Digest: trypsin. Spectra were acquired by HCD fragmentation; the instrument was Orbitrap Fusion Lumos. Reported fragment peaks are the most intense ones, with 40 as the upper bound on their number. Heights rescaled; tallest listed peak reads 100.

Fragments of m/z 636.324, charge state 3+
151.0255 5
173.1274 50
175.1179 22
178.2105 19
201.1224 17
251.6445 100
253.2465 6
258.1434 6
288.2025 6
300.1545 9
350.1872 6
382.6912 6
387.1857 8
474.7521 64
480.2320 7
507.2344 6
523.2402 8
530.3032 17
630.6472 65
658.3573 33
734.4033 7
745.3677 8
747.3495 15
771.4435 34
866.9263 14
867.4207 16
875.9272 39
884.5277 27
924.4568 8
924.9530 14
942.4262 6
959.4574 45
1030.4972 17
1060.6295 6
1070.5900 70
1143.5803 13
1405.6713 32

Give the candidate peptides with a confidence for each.
RMLQESVDALFDNGRR, 0.99

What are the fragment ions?
175.1179 is y1 | 201.1224 is b3^2 | 251.6445 is y4^2 | 300.1545 is y5-H2O^2 | 382.6912 is y6^2 | 474.7521 is y8^2 | 480.2320 is b8^2 | 507.2344 is b9-NH3^2 | 630.6472 is prec-NH3^3 | 745.3677 is b6 | 747.3495 is y6-NH3 | 866.9263 is b15^2 | 867.4207 is y15-NH3^2 | 875.9272 is y15^2 | 942.4262 is b8-NH3 | 959.4574 is b8 | 1030.4972 is b9 | 1143.5803 is b10 | 1405.6713 is b12
Another precursor seems to contribute: TVGELIQNQIR, charge 2, m/z 635.86; its peaks: 258.1434 is b3 | 288.2025 is y2 | 387.1857 is b4 | 530.3032 is y4 | 658.3573 is y5 | 771.4435 is y6 | 884.5277 is y7 | 1070.5900 is y9